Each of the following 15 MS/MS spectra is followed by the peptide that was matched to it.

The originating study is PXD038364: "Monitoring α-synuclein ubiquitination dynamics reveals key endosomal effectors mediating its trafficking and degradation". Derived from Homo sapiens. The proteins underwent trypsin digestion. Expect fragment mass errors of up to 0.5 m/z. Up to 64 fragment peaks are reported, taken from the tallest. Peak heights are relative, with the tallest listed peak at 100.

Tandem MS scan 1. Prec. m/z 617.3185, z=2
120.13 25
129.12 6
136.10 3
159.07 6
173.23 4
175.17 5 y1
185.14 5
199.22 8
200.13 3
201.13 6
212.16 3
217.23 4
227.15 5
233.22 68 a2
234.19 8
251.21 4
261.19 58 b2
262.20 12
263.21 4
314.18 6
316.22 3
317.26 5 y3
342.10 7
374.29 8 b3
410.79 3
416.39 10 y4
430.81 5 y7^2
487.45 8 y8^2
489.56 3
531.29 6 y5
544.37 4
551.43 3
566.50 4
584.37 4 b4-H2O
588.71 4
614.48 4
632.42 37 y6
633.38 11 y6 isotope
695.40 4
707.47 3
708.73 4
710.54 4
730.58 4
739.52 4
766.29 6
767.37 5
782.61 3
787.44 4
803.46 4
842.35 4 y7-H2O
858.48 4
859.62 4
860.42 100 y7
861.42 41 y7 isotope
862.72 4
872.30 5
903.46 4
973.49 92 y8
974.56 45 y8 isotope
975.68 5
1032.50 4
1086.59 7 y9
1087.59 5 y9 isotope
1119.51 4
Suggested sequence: FLIC[+125.0477]TDVAAR
Est. probability: 90%
Protein: ATP-dependent RNA helicase DDX1 (DDX1, Q92499) | Residues: 568-577

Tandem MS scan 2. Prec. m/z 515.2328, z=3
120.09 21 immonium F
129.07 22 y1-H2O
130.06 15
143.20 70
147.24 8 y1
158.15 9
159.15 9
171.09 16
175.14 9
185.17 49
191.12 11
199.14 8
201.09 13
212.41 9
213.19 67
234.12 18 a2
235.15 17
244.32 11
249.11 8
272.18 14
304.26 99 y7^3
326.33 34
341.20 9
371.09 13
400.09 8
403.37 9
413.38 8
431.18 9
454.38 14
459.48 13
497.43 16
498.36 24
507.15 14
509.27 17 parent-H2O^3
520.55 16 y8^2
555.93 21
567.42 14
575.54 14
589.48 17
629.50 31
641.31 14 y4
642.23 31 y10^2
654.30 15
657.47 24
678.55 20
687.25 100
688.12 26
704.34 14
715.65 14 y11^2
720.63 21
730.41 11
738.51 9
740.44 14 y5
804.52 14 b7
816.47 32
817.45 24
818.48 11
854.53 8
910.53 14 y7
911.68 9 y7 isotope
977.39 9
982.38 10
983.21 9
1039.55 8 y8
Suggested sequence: NFDQEGLVEHC[+125.0477]K
Est. probability: 90%
Protein: E3 ubiquitin-protein ligase RNF114 (RNF114, Q9Y508) | Residues: 150-161

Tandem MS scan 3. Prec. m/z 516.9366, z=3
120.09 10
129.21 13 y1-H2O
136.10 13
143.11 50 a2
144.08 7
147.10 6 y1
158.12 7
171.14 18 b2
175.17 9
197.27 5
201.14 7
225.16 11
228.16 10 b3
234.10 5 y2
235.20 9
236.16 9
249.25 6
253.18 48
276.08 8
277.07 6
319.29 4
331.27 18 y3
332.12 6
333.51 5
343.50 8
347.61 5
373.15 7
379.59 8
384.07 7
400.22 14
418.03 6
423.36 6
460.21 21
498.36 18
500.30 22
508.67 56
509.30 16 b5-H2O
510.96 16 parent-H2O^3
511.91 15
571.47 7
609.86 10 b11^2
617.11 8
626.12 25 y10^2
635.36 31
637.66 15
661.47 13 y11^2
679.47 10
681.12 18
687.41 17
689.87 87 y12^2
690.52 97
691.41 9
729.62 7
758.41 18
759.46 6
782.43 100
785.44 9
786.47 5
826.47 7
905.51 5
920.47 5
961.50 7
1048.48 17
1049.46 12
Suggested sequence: GLGAC[+125.0477]TSRPIHPSK
Est. probability: 90%
Protein: NIF3-like protein 1 (NIF3L1, Q9GZT8) | Residues: 144-157

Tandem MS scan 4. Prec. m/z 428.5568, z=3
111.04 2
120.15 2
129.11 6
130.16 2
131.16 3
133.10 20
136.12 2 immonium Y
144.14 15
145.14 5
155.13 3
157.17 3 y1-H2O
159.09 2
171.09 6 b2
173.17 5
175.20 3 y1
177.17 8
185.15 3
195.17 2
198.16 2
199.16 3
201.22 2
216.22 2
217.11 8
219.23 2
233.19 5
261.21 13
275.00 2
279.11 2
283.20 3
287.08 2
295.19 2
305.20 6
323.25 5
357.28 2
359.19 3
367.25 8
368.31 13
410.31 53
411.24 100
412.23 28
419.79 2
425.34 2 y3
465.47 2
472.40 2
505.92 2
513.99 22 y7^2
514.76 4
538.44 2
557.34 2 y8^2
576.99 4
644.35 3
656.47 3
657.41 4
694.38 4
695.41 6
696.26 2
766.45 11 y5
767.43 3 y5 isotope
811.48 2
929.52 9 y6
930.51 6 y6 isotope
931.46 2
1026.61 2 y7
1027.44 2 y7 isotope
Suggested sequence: IGSPYC[+125.0477]LHLR
Est. probability: 90%
Protein: Band 4.1-like protein 5 (EPB41L5, Q9HCM4) | Residues: 110-119

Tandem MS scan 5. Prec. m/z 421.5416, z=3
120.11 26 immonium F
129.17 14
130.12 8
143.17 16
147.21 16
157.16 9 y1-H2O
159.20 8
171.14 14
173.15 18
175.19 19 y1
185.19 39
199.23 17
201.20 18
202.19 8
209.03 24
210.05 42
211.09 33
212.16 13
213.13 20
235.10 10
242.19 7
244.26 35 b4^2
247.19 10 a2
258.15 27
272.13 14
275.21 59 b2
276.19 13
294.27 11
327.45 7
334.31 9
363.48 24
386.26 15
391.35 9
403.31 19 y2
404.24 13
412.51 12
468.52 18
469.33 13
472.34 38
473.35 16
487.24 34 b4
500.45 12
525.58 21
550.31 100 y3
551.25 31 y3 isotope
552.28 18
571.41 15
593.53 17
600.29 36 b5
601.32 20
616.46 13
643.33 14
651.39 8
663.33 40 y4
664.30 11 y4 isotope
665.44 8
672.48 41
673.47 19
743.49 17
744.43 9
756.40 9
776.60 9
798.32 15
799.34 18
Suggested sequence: HHPDLIFC[+125.0477]R
Est. probability: 90%
Protein: PHD finger-like domain-containing protein 5A (PHF5A, Q7RTV0) | Residues: 4-12

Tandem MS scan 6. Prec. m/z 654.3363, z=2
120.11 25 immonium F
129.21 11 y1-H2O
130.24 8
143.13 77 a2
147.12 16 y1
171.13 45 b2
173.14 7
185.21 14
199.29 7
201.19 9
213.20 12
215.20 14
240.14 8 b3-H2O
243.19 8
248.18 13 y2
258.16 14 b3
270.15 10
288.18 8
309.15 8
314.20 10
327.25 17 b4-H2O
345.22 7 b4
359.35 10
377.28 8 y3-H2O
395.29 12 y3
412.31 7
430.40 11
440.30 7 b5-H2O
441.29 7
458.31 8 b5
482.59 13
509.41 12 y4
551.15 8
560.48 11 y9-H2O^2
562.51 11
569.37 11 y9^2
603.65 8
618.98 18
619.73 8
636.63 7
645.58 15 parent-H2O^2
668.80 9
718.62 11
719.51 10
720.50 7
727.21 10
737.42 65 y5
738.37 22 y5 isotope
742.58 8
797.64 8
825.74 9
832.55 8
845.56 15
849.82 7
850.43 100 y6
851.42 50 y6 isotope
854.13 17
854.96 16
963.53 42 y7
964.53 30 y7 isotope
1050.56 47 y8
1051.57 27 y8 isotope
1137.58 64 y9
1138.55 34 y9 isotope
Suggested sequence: GLSSLLC[+125.0477]NFTK
Est. probability: 90%
Protein: DNA-dependent protein kinase catalytic subunit (PRKDC, P78527) | Residues: 226-236

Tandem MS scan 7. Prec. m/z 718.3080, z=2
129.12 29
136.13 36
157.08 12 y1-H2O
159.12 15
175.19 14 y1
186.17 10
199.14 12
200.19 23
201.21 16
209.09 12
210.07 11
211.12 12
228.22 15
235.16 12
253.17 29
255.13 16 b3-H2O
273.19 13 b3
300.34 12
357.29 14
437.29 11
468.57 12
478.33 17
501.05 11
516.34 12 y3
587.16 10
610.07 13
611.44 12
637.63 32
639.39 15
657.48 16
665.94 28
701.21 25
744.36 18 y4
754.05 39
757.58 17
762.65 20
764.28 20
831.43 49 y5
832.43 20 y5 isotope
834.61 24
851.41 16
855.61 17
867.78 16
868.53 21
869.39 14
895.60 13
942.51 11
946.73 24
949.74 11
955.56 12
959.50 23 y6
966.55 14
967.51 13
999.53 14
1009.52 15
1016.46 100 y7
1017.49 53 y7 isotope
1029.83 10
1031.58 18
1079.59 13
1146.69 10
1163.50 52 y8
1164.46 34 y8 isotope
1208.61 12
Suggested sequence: GSQFGQSC[+125.0477]C[+125.0477]LR
Est. probability: 90%
Protein: Bifunctional glutamate/proline--tRNA ligase (EPRS1, P07814) | Residues: 329-339

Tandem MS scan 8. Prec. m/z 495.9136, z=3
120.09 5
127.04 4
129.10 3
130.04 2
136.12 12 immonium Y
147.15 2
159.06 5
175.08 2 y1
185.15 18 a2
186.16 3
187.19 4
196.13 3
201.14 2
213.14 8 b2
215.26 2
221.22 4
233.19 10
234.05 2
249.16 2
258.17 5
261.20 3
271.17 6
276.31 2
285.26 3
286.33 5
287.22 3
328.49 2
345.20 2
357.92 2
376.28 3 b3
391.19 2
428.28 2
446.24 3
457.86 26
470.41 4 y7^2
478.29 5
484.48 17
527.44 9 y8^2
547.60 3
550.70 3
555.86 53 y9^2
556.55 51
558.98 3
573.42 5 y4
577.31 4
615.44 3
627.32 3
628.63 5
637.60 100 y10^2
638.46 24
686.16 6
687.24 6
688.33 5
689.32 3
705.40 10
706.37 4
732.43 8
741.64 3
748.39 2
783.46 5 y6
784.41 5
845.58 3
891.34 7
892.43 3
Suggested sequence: DPYGNRPLC[+125.0477]IGR
Est. probability: 90%
Protein: Amidophosphoribosyltransferase (PPAT, Q06203) | Residues: 199-210

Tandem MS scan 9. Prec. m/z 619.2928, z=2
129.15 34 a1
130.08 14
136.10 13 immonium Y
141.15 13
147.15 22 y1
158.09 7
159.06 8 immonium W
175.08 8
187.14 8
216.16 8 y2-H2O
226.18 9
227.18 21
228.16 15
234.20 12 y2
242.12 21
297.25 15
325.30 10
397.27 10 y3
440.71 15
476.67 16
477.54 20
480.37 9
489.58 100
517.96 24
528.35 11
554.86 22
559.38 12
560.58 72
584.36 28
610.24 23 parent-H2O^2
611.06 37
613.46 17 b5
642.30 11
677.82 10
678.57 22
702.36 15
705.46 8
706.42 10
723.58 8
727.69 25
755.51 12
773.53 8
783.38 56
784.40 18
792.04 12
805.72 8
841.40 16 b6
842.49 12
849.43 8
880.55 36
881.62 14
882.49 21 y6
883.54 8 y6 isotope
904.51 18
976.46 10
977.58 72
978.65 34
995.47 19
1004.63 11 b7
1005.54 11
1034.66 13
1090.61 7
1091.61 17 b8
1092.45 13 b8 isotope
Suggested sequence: RAQAWC[+125.0477]YSK
Est. probability: 90%
Protein: Ras-related protein Rab-7a (RAB7A, P51149) | Residues: 138-146

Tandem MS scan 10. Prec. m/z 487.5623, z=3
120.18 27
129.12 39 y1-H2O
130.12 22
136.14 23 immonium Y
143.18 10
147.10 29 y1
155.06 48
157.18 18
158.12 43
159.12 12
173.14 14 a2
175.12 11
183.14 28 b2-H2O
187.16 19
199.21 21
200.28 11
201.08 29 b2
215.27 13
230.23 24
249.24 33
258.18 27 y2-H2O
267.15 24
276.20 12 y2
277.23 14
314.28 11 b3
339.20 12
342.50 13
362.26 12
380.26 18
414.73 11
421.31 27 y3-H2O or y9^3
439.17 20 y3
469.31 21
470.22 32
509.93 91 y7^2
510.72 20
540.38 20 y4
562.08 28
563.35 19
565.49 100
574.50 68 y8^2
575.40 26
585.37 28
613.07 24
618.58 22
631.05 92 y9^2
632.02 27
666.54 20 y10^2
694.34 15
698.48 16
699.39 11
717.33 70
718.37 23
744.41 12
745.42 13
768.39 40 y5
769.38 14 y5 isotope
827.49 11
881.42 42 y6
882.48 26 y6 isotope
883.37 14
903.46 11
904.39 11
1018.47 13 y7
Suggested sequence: EALEHLC[+125.0477]TYEK
Est. probability: 90%
Protein: N-alpha-acetyltransferase 15, NatA auxiliary subunit (NAA15, Q9BXJ9) | Residues: 208-218

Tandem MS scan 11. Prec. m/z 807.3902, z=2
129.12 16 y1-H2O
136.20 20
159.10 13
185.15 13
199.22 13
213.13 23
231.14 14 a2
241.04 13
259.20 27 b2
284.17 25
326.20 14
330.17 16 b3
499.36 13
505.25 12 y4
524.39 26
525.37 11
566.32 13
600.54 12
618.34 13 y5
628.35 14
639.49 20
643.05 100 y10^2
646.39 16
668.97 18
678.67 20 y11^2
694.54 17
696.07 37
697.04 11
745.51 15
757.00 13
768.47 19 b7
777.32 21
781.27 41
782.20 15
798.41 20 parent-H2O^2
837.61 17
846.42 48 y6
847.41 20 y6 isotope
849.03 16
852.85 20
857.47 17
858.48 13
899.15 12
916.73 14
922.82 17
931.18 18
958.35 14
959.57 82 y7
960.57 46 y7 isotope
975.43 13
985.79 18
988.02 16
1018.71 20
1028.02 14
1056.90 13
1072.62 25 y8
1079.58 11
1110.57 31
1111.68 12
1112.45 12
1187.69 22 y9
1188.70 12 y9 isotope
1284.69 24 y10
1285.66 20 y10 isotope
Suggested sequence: EEAPDILC[+125.0477]LQETK
Est. probability: 90%
Protein: DNA repair nuclease/redox regulator APEX1 (APEX1, P27695) | Residues: 86-98

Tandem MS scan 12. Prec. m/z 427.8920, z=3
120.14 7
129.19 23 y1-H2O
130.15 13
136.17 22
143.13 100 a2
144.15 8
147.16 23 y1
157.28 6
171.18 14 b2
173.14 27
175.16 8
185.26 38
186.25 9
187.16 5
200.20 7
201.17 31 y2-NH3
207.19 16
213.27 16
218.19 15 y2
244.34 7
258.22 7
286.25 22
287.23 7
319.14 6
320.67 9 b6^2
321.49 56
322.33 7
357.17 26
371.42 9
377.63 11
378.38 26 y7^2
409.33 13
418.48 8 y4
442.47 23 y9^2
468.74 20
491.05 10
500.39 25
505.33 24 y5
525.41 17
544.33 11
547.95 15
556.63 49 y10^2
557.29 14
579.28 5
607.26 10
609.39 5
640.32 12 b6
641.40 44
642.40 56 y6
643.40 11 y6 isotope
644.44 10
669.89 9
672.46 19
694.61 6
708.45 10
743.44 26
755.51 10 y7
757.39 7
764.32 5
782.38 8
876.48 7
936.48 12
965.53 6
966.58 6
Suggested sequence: GLC[+125.0477]GAIHSSIAK
Est. probability: 90%
Protein: ATP synthase F(1) complex subunit gamma, mitochondrial (ATP5F1C, P36542) | Residues: 101-112

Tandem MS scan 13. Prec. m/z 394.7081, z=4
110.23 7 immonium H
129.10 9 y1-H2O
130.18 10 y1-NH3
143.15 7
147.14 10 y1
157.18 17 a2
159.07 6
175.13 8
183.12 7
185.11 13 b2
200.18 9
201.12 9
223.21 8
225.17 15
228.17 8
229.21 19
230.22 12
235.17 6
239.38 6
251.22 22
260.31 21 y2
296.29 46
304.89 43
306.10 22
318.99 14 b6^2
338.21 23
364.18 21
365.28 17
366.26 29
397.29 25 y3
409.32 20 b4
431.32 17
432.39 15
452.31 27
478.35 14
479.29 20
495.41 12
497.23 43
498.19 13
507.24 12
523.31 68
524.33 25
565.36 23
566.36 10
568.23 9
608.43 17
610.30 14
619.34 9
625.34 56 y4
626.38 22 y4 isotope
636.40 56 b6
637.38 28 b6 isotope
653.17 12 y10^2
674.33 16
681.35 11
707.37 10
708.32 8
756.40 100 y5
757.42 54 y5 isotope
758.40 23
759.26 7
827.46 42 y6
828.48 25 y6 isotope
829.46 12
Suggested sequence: LASHLNLAMC[+125.0477]HLK
Est. probability: 90%
Protein: Peptidyl-prolyl cis-trans isomerase FKBP4 (FKBP4, Q02790) | Residues: 319-331

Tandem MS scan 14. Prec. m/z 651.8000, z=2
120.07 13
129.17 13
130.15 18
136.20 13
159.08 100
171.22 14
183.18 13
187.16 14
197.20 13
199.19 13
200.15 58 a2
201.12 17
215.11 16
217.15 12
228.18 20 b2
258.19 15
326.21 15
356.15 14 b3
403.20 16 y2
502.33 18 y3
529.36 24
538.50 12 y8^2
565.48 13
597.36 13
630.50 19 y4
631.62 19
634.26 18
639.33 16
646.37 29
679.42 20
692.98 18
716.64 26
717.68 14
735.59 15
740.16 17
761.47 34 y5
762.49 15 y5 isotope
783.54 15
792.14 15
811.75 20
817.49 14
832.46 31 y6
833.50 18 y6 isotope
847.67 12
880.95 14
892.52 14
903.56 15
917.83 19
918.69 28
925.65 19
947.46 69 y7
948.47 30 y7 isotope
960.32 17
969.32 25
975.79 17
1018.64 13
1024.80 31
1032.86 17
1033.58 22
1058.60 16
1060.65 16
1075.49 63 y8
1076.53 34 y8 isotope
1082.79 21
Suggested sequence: NLQDAMQVC[+125.0477]R
Est. probability: 90%
Protein: T-complex protein 1 subunit gamma (CCT3, P49368) | Residues: 390-399

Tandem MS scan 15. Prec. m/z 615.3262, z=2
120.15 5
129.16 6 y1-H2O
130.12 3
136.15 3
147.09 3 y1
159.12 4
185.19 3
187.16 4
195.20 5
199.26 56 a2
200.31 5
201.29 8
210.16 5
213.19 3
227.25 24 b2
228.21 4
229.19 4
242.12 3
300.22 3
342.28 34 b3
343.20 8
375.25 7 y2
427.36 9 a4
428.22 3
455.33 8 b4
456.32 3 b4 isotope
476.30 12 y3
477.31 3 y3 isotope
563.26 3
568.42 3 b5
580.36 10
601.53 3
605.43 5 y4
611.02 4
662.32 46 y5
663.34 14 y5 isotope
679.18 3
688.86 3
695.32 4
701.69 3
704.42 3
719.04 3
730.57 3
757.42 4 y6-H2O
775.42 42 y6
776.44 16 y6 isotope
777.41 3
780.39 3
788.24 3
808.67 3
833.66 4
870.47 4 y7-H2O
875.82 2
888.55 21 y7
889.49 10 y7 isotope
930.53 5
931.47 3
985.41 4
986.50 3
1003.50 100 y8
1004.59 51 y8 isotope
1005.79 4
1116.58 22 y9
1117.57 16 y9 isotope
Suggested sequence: ILDILGETC[+125.0477]K
Est. probability: 90%